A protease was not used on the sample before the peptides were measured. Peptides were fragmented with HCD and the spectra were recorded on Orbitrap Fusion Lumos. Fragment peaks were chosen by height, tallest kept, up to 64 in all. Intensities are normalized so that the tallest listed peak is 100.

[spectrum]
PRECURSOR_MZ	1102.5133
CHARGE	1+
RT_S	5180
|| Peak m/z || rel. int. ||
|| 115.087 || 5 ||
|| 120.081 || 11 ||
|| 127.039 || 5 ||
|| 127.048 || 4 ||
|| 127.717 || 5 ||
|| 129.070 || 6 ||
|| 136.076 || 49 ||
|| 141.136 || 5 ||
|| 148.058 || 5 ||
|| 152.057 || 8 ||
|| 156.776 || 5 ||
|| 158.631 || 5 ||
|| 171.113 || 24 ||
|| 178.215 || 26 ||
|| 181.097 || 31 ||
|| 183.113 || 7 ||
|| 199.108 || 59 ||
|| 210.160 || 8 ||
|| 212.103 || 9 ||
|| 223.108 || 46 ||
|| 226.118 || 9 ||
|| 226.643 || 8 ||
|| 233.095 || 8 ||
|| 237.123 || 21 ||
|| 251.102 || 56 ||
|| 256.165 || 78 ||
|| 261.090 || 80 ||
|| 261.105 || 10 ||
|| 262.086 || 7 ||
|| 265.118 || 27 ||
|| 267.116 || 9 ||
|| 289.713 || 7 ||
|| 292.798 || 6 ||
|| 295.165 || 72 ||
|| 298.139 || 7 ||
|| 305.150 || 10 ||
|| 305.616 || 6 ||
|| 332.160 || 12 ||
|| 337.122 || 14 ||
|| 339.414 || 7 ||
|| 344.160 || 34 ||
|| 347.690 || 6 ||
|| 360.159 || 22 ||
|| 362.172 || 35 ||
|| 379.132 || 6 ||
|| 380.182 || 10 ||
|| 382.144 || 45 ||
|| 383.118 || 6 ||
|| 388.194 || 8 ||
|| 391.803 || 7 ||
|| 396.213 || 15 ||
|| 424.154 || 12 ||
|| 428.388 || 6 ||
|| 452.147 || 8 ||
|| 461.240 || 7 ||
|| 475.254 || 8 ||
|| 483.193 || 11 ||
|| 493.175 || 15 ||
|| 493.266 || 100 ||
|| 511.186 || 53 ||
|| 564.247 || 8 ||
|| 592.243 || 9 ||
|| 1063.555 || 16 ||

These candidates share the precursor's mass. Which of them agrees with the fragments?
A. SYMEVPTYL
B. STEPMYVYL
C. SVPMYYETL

Pick A, SYMEVPTYL.

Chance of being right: 99%
Ion assignments:
- 136.076: Imm-Y
- 223.108: a2
- 251.102: b2
- 295.165: y2
- 344.160: int PTY-H2O
- 360.159: int MEV
- 362.172: int PTY
- 382.144: b3
- 396.213: y3
- 424.154: int YME
- 461.240: int VPTY
- 475.254: y4-H2O
- 483.193: a4
- 493.175: b4-H2O
- 493.266: y4
- 511.186: b4
- 592.243: b5-H2O